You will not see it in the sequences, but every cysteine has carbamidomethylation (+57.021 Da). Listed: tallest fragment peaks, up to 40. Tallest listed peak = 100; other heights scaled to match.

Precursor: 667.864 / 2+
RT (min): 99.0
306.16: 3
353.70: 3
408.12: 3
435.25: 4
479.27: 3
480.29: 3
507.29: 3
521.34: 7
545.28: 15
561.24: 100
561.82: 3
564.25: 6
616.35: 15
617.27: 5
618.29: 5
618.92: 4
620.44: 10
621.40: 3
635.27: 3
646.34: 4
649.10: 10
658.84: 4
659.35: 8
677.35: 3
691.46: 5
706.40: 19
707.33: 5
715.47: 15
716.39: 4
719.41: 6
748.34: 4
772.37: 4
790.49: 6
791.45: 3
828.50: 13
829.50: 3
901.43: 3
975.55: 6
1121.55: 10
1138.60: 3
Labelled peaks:
306.16,y2+
545.28,y5+
616.35,y6+
715.47,y7+
828.50,y8+
975.55,y9+
1138.60,y10+
507.29,b4+
620.44,b5+
719.41,b6+
790.49,b7+
1121.55,y10-NH3+
772.37,b7-H2O+
479.27,a4+
691.46,a6+
658.84,parent-H2O++
617.27,y6+ isotope
621.40,b5+ isotope
716.39,y7+ isotope
791.45,b7+ isotope
829.50,y8+ isotope
Candidate sequences:
1. VPYFLVAPAAMR 0.99
Modified residues: none | Explained intensity: 41% | Cleavages seen: 7 of 11 | Protein: Prolyl endopeptidase (AB1Y20_008671, A0AB34ITX2) | Measured neutral mass: 1333.713 Da

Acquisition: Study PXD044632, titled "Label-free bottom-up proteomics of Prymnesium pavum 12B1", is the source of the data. The biological material was derived from Prymnesium parvum. Recorded for this sample: strain: 12B1; material: lyophilized cell pellet; extract: tryptic peptides (urea/SDS lysate). Digest: trypsin. Mass spectrometer Orbitrap Fusion, fragmentation CID. Expect fragment mass errors of up to 0.5 m/z.